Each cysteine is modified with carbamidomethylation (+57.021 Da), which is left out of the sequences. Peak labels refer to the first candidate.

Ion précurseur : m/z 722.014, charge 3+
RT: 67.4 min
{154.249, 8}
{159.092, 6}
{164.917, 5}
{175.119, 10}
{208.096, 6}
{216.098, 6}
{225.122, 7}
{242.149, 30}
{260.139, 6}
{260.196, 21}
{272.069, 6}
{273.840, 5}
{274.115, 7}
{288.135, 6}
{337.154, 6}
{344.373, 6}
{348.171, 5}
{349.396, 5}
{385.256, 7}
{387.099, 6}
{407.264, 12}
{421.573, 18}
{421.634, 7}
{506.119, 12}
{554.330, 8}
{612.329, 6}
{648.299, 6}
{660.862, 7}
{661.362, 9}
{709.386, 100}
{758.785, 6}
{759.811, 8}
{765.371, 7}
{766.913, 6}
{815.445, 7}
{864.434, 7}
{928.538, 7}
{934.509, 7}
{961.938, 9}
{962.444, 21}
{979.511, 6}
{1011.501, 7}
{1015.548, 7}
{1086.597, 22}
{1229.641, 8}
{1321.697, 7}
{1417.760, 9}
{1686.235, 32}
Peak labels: 260.196 [y2 +LK], 407.264 [y3 +F], 554.330 [y4 +F], 1015.548 [y8], 1086.597 [y9 +A], 612.329 [y10++ +H], 660.862 [y11++ +P], 1417.760 [y12 +P], 709.386 [y12++], 961.938 [y16++], 242.149 [b2 +LQ], 225.122 [b2-NH3], 216.098 [SQ internal], 506.119 [CDDD internal], 661.362 [y11++ iso1]
Possible sequences:
1. LQCDDDPPHAFSQVFFLK: 99%
Mods: only the fixed ones
Chemical formula: C99H142N24O29S
Monoisotopic mass: 2163.0095 Da
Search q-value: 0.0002
Protein match: NTF2-related export protein (Ntf-2, Q9VRD6)
Taxon: Drosophila melanogaster

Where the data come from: In terms of species, the sample is from Drosophila melanogaster. The sample: material: flight muscle. The protease here was trypsin. Precursors were fragmented using HCD; instrument: Q Exactive HF.